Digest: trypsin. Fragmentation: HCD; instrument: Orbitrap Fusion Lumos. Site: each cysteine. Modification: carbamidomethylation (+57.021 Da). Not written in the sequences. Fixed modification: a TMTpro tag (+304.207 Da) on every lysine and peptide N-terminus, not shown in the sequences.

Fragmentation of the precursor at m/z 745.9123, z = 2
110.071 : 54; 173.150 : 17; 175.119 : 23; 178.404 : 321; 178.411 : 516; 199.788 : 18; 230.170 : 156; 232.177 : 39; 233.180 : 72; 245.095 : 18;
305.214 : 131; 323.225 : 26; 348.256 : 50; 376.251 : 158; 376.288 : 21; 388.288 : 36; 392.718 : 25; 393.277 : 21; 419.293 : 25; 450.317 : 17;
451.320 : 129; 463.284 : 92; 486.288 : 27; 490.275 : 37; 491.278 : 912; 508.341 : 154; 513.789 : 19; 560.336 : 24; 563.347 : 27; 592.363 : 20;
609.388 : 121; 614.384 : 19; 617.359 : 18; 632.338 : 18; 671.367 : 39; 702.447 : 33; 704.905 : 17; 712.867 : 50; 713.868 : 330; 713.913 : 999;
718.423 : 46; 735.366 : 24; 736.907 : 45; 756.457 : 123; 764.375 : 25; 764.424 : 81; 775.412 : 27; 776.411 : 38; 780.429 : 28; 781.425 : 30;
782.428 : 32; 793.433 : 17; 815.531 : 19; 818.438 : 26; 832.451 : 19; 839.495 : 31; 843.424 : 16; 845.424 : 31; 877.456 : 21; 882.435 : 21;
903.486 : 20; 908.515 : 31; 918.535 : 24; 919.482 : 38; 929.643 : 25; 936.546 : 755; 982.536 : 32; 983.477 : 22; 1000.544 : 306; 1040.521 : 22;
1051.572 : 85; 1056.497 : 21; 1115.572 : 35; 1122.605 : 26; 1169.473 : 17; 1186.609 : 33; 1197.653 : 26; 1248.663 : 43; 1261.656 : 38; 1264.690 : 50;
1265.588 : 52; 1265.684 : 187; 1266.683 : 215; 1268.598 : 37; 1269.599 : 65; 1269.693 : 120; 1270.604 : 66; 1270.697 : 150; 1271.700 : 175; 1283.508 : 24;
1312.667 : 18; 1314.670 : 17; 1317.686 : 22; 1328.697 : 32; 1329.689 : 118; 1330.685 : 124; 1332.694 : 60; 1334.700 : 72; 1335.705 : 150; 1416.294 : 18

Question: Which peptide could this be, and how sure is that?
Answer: ADPM[Oxidation]FTGK [confident, 99%]

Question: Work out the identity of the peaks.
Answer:
- 305.21: cleaved tag
- 348.26: a1
- 376.25: b1
- 451.32: y1
- 463.28: a2
- 491.28: b2
- 508.34: y2
- 560.34: a3
- 592.36: y3-NH3
- 609.39: y3
- 671.37: b4-CH4SO
- 713.91: precursor-CH4SO++
- 735.37: b4
- 736.91: precursor-H2O++
- 756.46: y4
- 818.44: b5-CH4SO
- 839.50: y5-CH4SO
- 882.44: b5
- 903.49: y5
- 919.48: b6-CH4SO
- 936.55: y6-CH4SO
- 982.54: y6-H2O
- 983.48: b6
- 1000.54: y6
- 1051.57: y7-CH4SO
- 1115.57: y7

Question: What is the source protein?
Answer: G protein-regulated inducer of neurite outgrowth 1 (GPRIN1, Q7Z2K8), residues 177 to 184.